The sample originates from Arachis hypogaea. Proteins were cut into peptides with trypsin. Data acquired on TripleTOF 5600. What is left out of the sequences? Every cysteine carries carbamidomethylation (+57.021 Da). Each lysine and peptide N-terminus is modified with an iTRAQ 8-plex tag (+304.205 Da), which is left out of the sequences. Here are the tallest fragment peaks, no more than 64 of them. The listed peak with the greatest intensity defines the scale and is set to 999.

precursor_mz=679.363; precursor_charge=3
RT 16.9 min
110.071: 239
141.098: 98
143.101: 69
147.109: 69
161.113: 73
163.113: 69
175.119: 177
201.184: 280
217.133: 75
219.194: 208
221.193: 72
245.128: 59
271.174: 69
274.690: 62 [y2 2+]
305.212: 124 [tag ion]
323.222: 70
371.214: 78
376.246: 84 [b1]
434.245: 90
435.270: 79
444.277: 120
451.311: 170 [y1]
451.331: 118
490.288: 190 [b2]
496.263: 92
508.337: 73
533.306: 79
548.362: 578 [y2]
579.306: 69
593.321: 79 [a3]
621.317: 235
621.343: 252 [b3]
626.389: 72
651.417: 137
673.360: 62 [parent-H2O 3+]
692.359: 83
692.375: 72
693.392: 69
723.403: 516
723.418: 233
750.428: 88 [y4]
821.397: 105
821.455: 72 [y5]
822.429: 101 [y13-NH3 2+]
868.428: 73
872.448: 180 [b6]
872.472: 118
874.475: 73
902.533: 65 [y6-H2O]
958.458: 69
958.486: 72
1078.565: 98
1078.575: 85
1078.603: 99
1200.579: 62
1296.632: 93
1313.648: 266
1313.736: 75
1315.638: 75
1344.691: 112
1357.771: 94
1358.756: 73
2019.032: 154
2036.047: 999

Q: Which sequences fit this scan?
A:
1. ANMPPGPFVASDPK (99%)

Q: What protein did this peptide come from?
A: Allene oxide synthase (Ahy_A07g034371, A0A445CBQ5), residues 91 to 104 (shared; other genes: 1).

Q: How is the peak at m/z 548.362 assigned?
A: m/z 548.362 is y2: the last 2 residues (PK), charge 1+.